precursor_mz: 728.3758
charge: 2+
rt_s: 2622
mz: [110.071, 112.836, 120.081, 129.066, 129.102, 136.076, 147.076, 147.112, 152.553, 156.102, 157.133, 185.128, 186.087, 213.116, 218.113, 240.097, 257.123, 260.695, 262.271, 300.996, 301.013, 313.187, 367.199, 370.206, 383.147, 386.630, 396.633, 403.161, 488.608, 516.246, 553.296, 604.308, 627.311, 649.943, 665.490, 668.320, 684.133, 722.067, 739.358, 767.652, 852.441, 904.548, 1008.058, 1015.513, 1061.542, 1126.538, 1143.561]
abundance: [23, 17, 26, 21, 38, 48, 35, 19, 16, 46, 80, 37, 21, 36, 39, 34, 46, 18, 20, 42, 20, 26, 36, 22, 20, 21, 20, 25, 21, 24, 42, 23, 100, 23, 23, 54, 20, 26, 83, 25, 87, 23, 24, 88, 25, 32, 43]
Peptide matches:
1. AIQQYLADK[Carboxymethyl]YGK, medium
Peak labels:
147.112,y1
367.199,y3
553.296,y4
668.320,y5
739.358,y6
852.441,y7
1015.513,y8
1143.561,y9
185.128,b2
313.187,b3
604.308,b5
129.102,y1-H2O
1126.538,y9-NH3
627.311,y10-H2O²⁺
157.133,a2
257.123,int(QQ)
370.206,int(IQQ)
136.076,immonium Y

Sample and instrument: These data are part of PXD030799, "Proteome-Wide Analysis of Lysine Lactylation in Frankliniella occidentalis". The sample under study is from Frankliniella sp. BIOUG14947-G11. The sample: material: whole insect; extract: anti-lactyllysine immunoaffinity enrichment. The peptides come from proteins digested with trypsin. MS instrument: Q Exactive HF | fragmentation: HCD.